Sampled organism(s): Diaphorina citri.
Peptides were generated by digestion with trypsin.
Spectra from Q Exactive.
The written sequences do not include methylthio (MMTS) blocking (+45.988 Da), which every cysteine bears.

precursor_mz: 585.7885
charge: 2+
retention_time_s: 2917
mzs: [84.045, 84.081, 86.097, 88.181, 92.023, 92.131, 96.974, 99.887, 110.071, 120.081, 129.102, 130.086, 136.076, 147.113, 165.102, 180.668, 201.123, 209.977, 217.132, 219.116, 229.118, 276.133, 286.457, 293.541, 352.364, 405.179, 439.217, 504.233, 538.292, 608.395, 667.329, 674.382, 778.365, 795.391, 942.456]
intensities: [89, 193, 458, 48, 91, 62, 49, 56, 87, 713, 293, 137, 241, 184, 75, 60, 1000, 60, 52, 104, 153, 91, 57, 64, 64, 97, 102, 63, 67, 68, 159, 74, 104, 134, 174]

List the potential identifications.
1) DIFQEVYEK (0.99)

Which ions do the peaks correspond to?
* 147.113 = y1
* 439.217 = y3
* 538.292 = y4
* 667.329 = y5
* 795.391 = y6
* 942.456 = y7
* 229.118 = b2
* 129.102 = y1-H2O
* 130.086 = y1-NH3
* 778.365 = y6-NH3
* 201.123 = a2
* 276.133 = int FQ
* 405.179 = int FQE
* 84.045 = immonium E-H2O
* 84.081 = immonium K-NH3
* 86.097 = immonium L/I
* 120.081 = immonium F
* 136.076 = immonium Y

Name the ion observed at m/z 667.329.
The peak at m/z 667.329 belongs to y5, i.e. the last 5 residues (EVYEK), charge 1+.

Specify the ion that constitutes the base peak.
At m/z 201.123: a2, corresponding to the first 2 residues (DI), charge 1+, minus CO.

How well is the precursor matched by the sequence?
The calculated m/z is 585.7875, so the error is +1.7 ppm.

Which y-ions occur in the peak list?
y1, y3, y4, y5, y6 and y7.